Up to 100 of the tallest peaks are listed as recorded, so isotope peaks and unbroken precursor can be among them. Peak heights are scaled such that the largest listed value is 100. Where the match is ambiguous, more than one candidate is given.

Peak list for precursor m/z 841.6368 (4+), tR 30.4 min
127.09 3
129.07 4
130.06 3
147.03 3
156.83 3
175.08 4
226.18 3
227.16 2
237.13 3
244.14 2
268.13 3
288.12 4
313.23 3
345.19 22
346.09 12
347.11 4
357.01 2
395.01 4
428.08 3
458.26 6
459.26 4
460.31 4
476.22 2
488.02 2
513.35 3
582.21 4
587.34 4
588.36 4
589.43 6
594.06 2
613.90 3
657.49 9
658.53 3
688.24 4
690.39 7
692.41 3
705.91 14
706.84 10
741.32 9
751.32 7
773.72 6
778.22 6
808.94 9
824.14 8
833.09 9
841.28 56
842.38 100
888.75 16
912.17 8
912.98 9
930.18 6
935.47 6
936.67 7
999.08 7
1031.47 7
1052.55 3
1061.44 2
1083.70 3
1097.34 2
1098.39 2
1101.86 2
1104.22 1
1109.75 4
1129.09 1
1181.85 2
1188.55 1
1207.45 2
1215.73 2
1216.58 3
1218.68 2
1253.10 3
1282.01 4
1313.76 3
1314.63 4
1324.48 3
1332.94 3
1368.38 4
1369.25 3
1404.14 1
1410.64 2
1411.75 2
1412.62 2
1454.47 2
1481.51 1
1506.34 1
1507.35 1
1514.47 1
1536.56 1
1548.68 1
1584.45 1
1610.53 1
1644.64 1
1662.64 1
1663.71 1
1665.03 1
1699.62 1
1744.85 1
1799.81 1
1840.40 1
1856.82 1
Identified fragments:
147.03: y_1 +K
935.47: y_8
1216.58: y_11 +PAI
1313.76: y_12 +P
657.49: y_12^2
1410.64: y_13 +P
705.91: y_13^2
741.32: y_14^2 +A
778.22: y_21^3
1282.01: y_23^2 +DD
888.75: y_24^3 +T
1610.53: y_30^2
458.26: b_5
129.07: y_1-18
1644.64: y_31-18^2
127.09: b_2-18
912.17: y_25^3 or y_17-17^2
1411.75: y_13+i
Putative peptide: GSEPSTAATDDDDFDDDKAPPPAIAPRPEHTK, 0.90
Elemental formula: C142H215N39O56 | Explained intensity: 19% | Bonds covered: 11 of 31 | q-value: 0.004 | Order not fixed by the main ion series: G1-S2, E3-S5, T6-A8, D12-K18, P22-I24, A25-T31

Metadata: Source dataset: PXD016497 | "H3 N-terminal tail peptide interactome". This one is from Xenopus laevis. Conditions of this sample: material: egg extract; extract: biotinylated H3.3 N-terminal tail peptide pull-down, streptavidin beads. Enzymatic digestion was performed using trypsin. Spectra from Orbitrap Fusion, fragmentation method HCD. Expect fragment mass errors of up to 0.5 m/z.